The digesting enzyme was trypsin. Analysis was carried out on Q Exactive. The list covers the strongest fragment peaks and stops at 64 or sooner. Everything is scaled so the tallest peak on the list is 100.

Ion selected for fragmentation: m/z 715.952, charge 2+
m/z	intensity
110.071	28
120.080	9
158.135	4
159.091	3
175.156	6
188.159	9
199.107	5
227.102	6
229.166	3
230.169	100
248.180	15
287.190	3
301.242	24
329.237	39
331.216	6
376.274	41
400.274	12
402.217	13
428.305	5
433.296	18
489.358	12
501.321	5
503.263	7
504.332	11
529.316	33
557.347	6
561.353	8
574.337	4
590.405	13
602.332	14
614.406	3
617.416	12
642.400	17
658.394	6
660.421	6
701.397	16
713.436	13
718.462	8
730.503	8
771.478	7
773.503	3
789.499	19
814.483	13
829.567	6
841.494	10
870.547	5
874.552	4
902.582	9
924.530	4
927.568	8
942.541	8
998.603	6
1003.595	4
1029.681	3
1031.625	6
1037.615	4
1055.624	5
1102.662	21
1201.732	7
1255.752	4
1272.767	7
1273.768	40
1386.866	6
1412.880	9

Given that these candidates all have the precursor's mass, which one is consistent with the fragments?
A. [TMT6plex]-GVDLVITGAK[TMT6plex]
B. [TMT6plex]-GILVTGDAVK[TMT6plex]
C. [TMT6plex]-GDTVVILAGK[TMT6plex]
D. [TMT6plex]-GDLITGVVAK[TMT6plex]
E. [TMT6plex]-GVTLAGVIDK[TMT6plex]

Option: C; peptide: [TMT6plex]-GDTVVILAGK[TMT6plex]. Matched b and y ions by option: 7 for A, 5 for B, 16 for C, 5 for D and 3 for E.

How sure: firm, 99%
Fragment ions: tag ion = 230.17, b1+ = 287.19, y1+ = 376.27, b2+ = 402.22, y2+ = 433.30, b3+ = 503.26, y3+ = 504.33, a4+ = 574.34, b4+ = 602.33, y4+ = 617.42, b5+ = 701.40, y5+ = 730.50, b6+ = 814.48, y6+ = 829.57, b7+ = 927.57, b8+ = 998.60, y8+ = 1029.68, b9-H2O+ = 1037.62, b9+ = 1055.62